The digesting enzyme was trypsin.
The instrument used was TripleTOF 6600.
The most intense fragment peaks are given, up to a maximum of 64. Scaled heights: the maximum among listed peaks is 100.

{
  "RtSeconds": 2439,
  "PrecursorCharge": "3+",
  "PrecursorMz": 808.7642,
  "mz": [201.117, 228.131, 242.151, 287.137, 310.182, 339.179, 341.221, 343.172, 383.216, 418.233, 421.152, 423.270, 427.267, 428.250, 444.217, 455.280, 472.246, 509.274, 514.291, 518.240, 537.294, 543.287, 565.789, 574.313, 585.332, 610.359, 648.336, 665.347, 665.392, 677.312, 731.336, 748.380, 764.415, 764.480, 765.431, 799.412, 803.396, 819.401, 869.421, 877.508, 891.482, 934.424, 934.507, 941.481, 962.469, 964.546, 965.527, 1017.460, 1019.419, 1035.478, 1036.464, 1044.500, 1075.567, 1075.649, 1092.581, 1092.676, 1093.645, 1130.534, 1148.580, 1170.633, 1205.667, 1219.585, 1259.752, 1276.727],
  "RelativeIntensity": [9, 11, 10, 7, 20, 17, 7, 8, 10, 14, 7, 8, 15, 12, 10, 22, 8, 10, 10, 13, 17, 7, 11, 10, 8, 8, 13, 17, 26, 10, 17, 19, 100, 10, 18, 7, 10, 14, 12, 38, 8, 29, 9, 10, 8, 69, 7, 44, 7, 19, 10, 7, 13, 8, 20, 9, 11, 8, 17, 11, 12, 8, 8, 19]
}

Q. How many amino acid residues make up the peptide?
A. It has 22 residues.

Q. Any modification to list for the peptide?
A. None.

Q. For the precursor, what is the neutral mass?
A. 2423.271 Da, where the mass equals 3 times (m/z − 1.00728).

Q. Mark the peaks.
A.
- 201.117: b2
- 228.131: internal VQ
- 242.151: internal LQ
- 287.137: internal TAN
- 310.182: y2
- 341.221: internal IVQ
- 423.270: y3
- 428.250: internal QSIV
- 537.294: y4
- 648.336: y5-NH3
- 665.347: y5
- 677.312: b6
- 731.336: b7-NH3
- 748.380: b7
- 764.415: y6
- 765.431: y6+i
- 819.401: b8
- 877.508: y7
- 934.424: b9
- 964.546: y8
- 1017.460: b10-H2O
- 1035.478: b10
- 1075.567: y9-NH3
- 1092.581: y9
- 1130.534: b11-H2O
- 1148.580: b11
- 1205.667: y10
- 1219.585: b12
- 1276.727: y11

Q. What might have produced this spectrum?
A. VTANQYAADTIALQSIVQNIYK
Assignment confidence: 0.99
Next best: none close

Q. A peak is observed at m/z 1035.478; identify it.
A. m/z 1035.478 = b10; the first 10 residues (VTANQYAADT), charge 1+.

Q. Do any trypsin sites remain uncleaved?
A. No site was missed.

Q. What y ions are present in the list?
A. y2, y3, y4, y5, y6, y7, y8, y9, y10 and y11.